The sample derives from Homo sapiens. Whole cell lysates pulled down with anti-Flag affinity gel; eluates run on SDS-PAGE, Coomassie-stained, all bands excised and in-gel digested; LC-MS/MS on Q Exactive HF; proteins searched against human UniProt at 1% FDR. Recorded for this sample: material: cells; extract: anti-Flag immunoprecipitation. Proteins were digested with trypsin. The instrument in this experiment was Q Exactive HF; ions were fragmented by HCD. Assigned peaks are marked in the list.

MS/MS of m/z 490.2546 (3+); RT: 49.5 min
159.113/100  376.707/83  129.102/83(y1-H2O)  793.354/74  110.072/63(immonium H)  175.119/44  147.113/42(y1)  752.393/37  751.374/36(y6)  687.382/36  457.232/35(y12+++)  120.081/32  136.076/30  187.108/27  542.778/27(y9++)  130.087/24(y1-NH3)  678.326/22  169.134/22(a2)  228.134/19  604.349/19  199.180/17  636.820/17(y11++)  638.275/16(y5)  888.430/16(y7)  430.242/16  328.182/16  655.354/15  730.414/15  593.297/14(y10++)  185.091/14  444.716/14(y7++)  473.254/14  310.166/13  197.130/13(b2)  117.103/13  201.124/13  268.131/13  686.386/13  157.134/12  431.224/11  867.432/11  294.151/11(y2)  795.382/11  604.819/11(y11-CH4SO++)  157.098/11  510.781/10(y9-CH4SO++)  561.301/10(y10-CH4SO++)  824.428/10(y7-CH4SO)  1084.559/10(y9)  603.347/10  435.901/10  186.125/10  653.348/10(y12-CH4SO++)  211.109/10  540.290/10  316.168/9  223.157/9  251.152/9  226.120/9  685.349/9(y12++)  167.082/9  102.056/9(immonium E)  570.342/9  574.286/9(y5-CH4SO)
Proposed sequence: VPSTPVHLTNEM(+15.99)K 0.99
Modified residues: oxidation on M12; Calculated monoisotopic mass: 1467.7392 Da; Error: +1.9 ppm; Matched intensity: 38%; Bond coverage: 9 of 12; From protein: Tyrosine-protein phosphatase non-receptor type 13 (PTPN13, Q12923); Protein's organism: Homo sapiens; Residues whose order the peaks leave open: P5-V6, T9-E11